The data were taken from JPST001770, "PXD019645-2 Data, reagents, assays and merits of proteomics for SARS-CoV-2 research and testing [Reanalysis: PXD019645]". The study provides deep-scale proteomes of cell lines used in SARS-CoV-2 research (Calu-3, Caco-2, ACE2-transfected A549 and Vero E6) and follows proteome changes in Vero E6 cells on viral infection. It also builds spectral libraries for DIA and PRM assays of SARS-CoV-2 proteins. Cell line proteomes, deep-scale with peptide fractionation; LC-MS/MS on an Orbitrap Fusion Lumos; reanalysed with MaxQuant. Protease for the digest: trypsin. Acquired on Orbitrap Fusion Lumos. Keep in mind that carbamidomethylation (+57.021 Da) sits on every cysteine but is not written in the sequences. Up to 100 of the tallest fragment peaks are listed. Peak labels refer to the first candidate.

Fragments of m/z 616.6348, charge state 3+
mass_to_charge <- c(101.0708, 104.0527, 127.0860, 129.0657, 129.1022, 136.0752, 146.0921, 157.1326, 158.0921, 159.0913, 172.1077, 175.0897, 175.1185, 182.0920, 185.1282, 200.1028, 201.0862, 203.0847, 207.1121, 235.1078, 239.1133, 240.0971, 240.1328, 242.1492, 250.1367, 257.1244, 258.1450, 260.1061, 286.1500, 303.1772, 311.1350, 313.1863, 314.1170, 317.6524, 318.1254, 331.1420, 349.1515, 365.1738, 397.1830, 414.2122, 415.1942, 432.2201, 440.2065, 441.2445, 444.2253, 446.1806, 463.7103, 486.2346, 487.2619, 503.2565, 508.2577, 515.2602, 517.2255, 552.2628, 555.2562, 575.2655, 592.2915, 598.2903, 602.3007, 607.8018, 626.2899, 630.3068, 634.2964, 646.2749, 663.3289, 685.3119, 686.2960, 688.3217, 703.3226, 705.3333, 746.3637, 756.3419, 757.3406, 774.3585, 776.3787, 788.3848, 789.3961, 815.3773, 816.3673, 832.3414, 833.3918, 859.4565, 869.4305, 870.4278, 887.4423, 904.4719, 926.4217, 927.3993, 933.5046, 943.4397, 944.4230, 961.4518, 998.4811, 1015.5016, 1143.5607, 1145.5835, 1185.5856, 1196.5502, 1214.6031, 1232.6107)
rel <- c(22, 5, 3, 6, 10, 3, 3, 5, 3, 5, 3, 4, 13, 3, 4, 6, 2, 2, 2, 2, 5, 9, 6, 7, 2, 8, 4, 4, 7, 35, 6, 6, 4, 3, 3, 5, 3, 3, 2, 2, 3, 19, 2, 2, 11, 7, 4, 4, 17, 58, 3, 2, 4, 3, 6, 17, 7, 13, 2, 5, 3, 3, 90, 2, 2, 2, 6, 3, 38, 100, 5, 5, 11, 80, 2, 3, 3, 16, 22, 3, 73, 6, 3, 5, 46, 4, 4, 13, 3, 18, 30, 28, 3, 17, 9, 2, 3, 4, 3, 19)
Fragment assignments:
m/z 175.1185: y1
m/z 303.1772: y2
m/z 432.2201: y3
m/z 503.2565: y4
m/z 634.2964: y5
m/z 317.6524: y5++
m/z 705.3333: y6
m/z 833.3918: y7
m/z 961.4518: y8
m/z 258.1450: b2
m/z 444.2253: b3
m/z 575.2655: b4
m/z 703.3226: b5
m/z 774.3585: b6
m/z 887.4423: b7
m/z 1015.5016: b8
m/z 508.2577: b8++
m/z 1143.5607: b9
m/z 1214.6031: b10
m/z 607.8018: b10++
m/z 158.0921: y1-NH3
m/z 286.1500: y2-NH3
m/z 414.2122: y3-H2O
m/z 415.1942: y3-NH3
m/z 486.2346: y4-NH3
m/z 815.3773: y7-H2O
m/z 816.3673: y7-NH3
m/z 943.4397: y8-H2O
m/z 944.4230: y8-NH3
m/z 240.1328: b2-H2O
m/z 685.3119: b5-H2O
m/z 686.2960: b5-NH3
m/z 756.3419: b6-H2O
m/z 757.3406: b6-NH3
m/z 869.4305: b7-H2O
m/z 998.4811: b8-NH3
m/z 746.3637: a6
m/z 157.1326: int. AL-CO
m/z 172.1077: int. QA-CO
m/z 175.0897: int. AM-CO
m/z 185.1282: int. AL
m/z 200.1028: int. QA
m/z 201.0862: int. AE
m/z 203.0847: int. AM
m/z 242.1492: int. LQ
m/z 257.1244: int. QQ
m/z 260.1061: int. MQ
m/z 313.1863: int. QAL
m/z 318.1254: int. WM
m/z 331.1420: int. MQA
m/z 441.2445: int. QALQ
m/z 517.2255: int. WMQA
m/z 101.0708: immonium Q
m/z 104.0527: immonium M
m/z 159.0913: immonium W
Suggested sequence: KEWMQALQQAMAEQR 99%
Theoretical neutral mass: 1846.8818 Da | Precursor mass error: +0.4 ppm | Explained intensity: 81% | Bond coverage: 13 of 14 | Precursor neutral mass: 1846.883 Da